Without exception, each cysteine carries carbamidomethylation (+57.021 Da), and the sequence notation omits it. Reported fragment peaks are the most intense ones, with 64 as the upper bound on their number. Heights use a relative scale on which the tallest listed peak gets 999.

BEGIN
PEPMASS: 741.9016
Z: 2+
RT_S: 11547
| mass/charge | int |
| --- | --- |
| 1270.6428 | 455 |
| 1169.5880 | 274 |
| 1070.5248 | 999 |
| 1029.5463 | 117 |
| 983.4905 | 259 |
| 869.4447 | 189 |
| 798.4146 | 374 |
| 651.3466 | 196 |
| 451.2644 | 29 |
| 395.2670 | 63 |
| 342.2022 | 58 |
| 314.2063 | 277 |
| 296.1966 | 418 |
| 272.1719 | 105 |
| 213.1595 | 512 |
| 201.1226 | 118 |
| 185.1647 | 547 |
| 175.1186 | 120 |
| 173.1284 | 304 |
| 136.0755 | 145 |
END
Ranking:
1. VLTVSNAFAEIYR - 99%
Modifications: none | Formula: C68H107N17O20 | Explained intensity: 95% | Protein match: Glycosyl transferase (PP_1786, Q88LZ0) | Location: 926-938 | Measured neutral mass: 1481.789 Da | Order not shown by the fragments: V1-L2, A9-E10, I11-Y12
Peak annotations: 136.0755 immonium Y, 173.1284 int. TV-CO, 175.1186 y1+, 185.1647 a2+, 201.1226 int. TV, 213.1595 b2+, 296.1966 b3-H2O+, 314.2063 b3+, 395.2670 b4-H2O+, 451.2644 y3+, 651.3466 y5+, 798.4146 y6+, 869.4447 y7+, 983.4905 y8+, 1070.5248 y9+, 1169.5880 y10+, 1270.6428 y11+

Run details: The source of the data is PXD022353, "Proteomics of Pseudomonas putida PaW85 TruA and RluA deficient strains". Derived from Pseudomonas putida KT2440. Conditions of this sample: strain: PaW85 (KT2440 isogenic); material: whole cells; genotype: wild type; medium: M9 glucose + casamino acids; time: mid-log phase. Enzyme used for proteolysis: trypsin. Which instrument? LTQ Orbitrap XL.